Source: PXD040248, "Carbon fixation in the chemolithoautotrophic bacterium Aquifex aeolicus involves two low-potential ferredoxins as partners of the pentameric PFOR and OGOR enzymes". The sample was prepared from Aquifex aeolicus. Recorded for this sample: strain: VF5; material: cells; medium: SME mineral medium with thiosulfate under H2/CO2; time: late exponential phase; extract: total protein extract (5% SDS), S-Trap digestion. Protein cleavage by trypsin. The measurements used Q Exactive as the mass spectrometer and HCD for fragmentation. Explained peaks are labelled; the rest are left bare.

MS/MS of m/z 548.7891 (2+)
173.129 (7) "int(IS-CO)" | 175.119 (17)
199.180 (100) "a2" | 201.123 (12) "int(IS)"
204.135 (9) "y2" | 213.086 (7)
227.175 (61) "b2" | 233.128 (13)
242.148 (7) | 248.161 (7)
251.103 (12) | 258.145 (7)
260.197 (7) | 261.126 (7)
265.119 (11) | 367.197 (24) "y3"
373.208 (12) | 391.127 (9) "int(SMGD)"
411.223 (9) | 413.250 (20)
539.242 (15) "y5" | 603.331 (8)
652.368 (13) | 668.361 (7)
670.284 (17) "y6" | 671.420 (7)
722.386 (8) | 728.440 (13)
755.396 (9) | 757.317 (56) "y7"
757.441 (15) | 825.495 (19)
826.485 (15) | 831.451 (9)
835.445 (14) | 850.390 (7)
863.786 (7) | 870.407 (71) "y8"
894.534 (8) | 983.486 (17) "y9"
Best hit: ILISMGDYGK 99%
Elemental formula: C49H81N11O15S; Error: +0.2 ppm; Intensity explained: 57%; Protein: 3-dehydroquinate dehydratase (aroD, O66440); Location: 168-177; Organism: Aquifex aeolicus; Precursor neutral mass: 1095.564 Da